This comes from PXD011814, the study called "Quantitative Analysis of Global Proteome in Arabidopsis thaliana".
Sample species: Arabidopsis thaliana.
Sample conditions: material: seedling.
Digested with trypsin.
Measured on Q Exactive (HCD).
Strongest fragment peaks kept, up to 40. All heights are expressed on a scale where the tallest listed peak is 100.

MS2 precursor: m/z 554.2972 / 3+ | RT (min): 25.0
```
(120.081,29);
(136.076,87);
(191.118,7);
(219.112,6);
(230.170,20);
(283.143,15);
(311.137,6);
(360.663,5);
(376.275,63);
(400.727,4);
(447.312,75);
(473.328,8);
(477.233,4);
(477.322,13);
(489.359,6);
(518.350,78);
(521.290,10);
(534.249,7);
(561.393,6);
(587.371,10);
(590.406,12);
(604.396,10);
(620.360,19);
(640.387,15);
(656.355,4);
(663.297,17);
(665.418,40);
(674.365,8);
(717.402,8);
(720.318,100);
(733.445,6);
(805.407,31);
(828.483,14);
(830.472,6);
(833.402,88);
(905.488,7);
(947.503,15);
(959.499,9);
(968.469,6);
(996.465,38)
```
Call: [+229.1629]-C[+57.0215]SGEGIYFAAK[+229.1629] (confidence 0.99)
Elemental formula: C69[13C]8H119N15[15N]2O21S
Calculated mass: 1659.8696 Da
Mass error: +0.1 ppm
Ions assigned: 120.081 -> immonium F, 136.076 -> immonium Y, 191.118 -> int(FA-28), 219.112 -> int(FA), 230.170 -> intact tag, 283.143 -> int(YF-28), 311.137 -> int(YF), 376.275 -> y1, 447.312 -> y2, 477.233 -> b2, 518.350 -> y3, 534.249 -> b3, 663.297 -> b4, 665.418 -> y4, 720.318 -> b5, 805.407 -> a6, 828.483 -> y5, 833.402 -> b6, 968.469 -> a7, 996.465 -> b7